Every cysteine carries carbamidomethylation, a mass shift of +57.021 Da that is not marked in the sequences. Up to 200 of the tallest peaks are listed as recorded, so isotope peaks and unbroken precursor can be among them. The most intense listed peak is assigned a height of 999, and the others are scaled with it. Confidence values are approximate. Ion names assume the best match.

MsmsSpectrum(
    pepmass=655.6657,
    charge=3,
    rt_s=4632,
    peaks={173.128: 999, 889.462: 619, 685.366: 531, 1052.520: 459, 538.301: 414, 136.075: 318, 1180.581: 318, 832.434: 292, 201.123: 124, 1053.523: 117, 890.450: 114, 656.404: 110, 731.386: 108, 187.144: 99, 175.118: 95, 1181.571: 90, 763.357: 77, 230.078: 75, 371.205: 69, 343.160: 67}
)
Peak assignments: 136.075 imm. Y, 173.128 a2, 175.118 y1, 201.123 b2, 230.078 int. ND, 343.160 int. LND, 371.205 int. K[GG]Q, 538.301 y4, 685.366 y5, 832.434 y6, 889.462 y7, 1052.520 y8, 1053.523 y8 isotope, 1180.581 y9
Peptide: SLNDLK[GG]QYGFFSYLR
Reliability: 99%
Alternatives: n/a
Modified residues: a diglycine remnant of ubiquitin on K6
Precursor error: -2.0 ppm
Matched intensity: 88%
Cleavages seen: 8 of 14
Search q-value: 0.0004
From protein: Structural maintenance of chromosomes protein 5 (Smc5, Q8CG46)
Neutral mass: 1963.975 Da

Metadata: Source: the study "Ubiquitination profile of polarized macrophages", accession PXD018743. Taxonomy: Mus musculus. The study profiles protein ubiquitination in mouse macrophages polarized by different stimuli. Macrophages treated with PBS (control), LPS (pro-inflammatory) or IL-4 (alternative stimulation) were subjected to ubiquitin-remnant (K-ε-GG) peptide enrichment and label-free LC-MS/MS, one run per condition. Experimental condition: material: macrophages; treatment: vehicle (PBS); extract: K-ε-GG ubiquitin remnant peptide enrichment. Proteolysis was carried out with trypsin. Instrument: Q Exactive (fragmentation by HCD).